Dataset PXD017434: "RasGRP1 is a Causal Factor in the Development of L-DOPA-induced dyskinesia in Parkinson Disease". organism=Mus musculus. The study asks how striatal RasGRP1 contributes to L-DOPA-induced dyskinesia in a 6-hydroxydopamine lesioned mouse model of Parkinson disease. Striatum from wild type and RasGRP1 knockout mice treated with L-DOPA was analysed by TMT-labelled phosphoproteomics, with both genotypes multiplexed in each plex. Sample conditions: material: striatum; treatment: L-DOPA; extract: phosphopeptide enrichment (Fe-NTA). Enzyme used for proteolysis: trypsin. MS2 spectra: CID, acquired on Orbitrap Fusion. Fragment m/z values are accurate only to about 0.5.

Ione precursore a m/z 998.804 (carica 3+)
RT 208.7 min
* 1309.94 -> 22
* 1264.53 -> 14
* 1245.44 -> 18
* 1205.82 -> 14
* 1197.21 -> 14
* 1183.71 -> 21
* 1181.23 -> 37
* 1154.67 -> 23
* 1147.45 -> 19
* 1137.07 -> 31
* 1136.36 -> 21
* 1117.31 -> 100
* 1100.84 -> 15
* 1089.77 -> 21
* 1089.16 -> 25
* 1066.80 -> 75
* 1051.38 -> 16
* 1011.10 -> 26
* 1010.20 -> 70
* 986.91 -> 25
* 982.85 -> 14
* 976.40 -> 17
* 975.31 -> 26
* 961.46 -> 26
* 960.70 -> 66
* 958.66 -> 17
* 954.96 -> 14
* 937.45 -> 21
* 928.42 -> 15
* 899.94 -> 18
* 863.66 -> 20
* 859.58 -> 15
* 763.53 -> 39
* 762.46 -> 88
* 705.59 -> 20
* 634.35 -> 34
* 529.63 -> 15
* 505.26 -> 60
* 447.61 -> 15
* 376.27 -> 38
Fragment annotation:
376.27,y(1)
505.26,y(2)
634.35,y(3)
762.46,y(5)
763.53,y(5) iso1
859.58,b(13)++
960.70,b(15)++
1010.20,b(16)++
1066.80,b(17)++
1117.31,b(18)++
1181.23,b(20)++
1245.44,b(9)-H2O or b(21)++
1309.94,b(22)++
Top hit: [+229.1629]-YVEDTDGSS[+79.9663]PEDLMAVLTGAEEK[+229.1629], possible, 50% or [+229.1629]-Y[+79.9663]VEDTDGSSPEDLMAVLTGAEEK[+229.1629], unlikely, 20% or [+229.1629]-YVEDTDGS[+79.9663]SPEDLMAVLTGAEEK[+229.1629], unlikely, 10% or [+229.1629]-YVEDT[+79.9663]DGSSPEDLMAVLTGAEEK[+229.1629], unlikely, 10%
Localization is not certain.